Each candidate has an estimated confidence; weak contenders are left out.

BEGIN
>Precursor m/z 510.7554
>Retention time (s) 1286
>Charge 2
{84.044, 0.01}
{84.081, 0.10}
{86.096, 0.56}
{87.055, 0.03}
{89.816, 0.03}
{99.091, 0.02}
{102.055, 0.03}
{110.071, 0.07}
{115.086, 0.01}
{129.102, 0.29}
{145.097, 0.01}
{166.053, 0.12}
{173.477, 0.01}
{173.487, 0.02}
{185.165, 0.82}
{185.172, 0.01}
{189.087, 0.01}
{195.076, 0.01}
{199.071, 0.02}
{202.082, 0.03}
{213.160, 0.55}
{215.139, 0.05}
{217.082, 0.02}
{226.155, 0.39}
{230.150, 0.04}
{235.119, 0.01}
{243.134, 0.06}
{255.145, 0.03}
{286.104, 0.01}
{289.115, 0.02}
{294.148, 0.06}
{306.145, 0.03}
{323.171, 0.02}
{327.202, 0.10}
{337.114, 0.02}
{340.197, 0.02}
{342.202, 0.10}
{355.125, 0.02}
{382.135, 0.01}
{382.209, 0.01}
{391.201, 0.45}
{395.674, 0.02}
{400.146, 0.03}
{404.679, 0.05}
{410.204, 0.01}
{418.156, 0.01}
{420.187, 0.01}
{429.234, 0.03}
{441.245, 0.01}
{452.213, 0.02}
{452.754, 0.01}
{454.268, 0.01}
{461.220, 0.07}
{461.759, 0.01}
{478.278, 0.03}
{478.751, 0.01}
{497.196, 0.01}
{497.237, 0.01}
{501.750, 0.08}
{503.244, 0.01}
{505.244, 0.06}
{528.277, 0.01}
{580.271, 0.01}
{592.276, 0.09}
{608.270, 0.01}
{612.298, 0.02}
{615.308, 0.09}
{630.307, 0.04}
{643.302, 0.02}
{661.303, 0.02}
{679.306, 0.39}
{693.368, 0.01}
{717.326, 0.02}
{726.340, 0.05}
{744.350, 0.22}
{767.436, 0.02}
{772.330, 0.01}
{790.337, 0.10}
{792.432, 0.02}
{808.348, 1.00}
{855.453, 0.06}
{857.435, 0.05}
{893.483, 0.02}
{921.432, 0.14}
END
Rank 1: VLESSNPKM[Oxidation]
Probability: 99%
Other candidates: none in contention
Theoretical neutral mass: 1019.4957 Da | Share of listed intensity explained: 86% | Backbone bonds with an ion: 8 of 8 | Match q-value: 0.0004 | Taxon: Homo sapiens | Order not shown by the fragments: none
Peak annotations:
* 84.044 = Imm-E-18
* 84.081 = Imm-K-17
* 86.096 = Imm-L/I
* 87.055 = Imm-N
* 102.055 = Imm-E
* 166.053 = y1
* 185.165 = a2
* 189.087 = internal ES-28
* 199.071 = internal ES-18
* 202.082 = internal SN
* 213.160 = b2
* 215.139 = internal LE-28
* 217.082 = internal ES
* 226.155 = internal PK
* 230.150 = y2-64
* 243.134 = internal LE
* 289.115 = internal SSN
* 294.148 = y2
* 327.202 = y3-64
* 340.197 = internal NPK
* 342.202 = b3
* 391.201 = y3
* 395.674 = y7-18^2+
* 404.679 = y7^2+
* 418.156 = internal ESSN
* 429.234 = b4
* 441.245 = y4-64
* 452.213 = y8-18^2+
* 461.220 = y8^2+
* 501.750 = parent-18^2+
* 505.244 = y4
* 528.277 = y5-64
* 592.276 = y5
* 612.298 = b6-18
* 615.308 = y6-64
* 630.307 = b6
* 661.303 = y6-18
* 679.306 = y6
* 744.350 = y7-64
* 790.337 = y7-18
* 808.348 = y7
* 855.453 = b8
* 857.435 = y8-64
* 921.432 = y8

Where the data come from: The sample analysed here came from Homo sapiens. The sample: run type: fraction series; strain: SK-N-MC expressing HLA-A*02:01; material: cells; health: Ewing sarcoma; treatment: interferon gamma; dose: 100 IU/mL; time: 24 h; extract: HLA class I peptides (bb7.2 immunoprecipitation); fraction: 10. Protease: none. Tandem mass spectra were obtained on Orbitrap Fusion by means of HCD fragmentation.